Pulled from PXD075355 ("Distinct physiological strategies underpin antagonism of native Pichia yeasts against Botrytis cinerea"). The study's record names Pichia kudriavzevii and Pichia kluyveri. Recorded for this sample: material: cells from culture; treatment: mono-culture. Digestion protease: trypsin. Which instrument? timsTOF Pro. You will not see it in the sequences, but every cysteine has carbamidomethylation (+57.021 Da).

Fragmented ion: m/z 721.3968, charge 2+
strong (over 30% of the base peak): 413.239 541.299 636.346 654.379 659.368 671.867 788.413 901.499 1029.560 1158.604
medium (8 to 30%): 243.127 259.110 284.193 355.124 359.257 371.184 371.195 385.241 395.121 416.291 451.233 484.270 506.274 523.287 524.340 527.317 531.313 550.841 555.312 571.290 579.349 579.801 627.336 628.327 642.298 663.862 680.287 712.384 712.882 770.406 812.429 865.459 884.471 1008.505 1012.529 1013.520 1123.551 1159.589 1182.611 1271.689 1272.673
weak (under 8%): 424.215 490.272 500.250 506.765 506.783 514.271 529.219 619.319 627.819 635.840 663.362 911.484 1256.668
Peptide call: VALEQLEQDGVIK - very high
Modified residues: none; Molecular formula: C63H108N16O22; Calculated monoisotopic mass: 1440.7824 Da; Precursor mass error: -2.3 ppm; Explained intensity: 73%; Bond coverage: 10 of 12; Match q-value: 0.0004; From protein: 40S ribosomal protein S25 (DAPK24_021450, A0AAV5R2S0); Taxon: Pichia kluyveri; Order not shown by the fragments: G10-V11, I12-K13
Fragment annotation:
mz,ion
416.291,y(4)+
531.313,y(5)+
659.368,y(6)+
788.413,y(7)+
901.499,y(8)+
1029.560,y(9)+
1158.604,y(10)+
579.801,y(10)++
1271.689,y(11)+
636.346,y(11)++
671.867,y(12)++
284.193,b(3)+
413.239,b(4)+
541.299,b(5)+
654.379,b(6)+
911.484,b(8)+
1182.611,b(11)+
770.406,y(7)-H2O+
884.471,y(8)-NH3+
1012.529,y(9)-NH3+
506.274,y(9)-H2O++
506.765,y(9)-NH3++
571.290,y(10)-NH3++
627.336,y(11)-H2O++
663.362,y(12)-NH3++
523.287,b(5)-H2O+
1008.505,b(9)-H2O+
712.384,p-H2O++
712.882,p-NH3++
371.195,int. LEQ
663.862,y(12)-NH3++ M+1